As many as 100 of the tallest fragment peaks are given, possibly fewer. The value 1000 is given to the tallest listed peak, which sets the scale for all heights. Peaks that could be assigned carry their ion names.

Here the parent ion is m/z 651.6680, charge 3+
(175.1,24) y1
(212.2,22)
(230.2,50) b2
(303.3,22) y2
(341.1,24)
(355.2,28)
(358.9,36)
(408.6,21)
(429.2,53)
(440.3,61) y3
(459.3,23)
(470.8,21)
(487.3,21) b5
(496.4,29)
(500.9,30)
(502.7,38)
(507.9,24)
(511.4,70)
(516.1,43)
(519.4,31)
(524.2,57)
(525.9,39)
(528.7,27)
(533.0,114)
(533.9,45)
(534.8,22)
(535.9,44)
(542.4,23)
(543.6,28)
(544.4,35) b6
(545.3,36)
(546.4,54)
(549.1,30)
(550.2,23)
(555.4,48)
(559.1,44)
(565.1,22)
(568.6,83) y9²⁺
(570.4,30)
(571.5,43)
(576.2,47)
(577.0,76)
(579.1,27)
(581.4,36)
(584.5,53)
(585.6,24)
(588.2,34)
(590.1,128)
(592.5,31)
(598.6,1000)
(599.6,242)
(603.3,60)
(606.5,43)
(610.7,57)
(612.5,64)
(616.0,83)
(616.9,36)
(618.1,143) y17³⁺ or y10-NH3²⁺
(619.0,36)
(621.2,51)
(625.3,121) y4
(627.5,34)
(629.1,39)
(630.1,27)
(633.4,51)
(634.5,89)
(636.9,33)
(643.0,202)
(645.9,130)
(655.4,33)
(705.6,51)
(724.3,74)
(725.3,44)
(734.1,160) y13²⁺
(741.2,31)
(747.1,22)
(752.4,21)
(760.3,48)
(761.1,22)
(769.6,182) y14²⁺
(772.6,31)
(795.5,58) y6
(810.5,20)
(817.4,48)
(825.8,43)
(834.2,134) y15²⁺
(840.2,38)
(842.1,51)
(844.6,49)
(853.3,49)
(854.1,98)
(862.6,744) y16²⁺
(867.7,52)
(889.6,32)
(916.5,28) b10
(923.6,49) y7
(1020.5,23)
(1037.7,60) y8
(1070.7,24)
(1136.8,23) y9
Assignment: TKGEAGTGDVNQAVK[Carbamidomethyl]HQR (prob. 70%); else TKGEAGTGDVNQAVKH[Carbamidomethyl]QR (prob. 20%)

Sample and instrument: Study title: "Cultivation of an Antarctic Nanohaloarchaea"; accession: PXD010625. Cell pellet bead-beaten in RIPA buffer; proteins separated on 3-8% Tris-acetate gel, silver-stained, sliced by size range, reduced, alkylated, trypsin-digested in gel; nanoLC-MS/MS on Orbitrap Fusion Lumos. Recorded for this sample: run type: fraction series; organism: Candidatus Nanohaloarchaeum antarcticus with Halorubrum lacusprofundi (enrichment co-culture); material: cells (whole cell protein extract); extract: SDS-PAGE gel slice, in-gel trypsin digest; fraction: gel slice below 52 kDa. Peptides were generated by digestion with trypsin. Source instrument: Orbitrap Fusion Lumos. Low-resolution MS/MS; allow 0.5 m/z on fragment masses.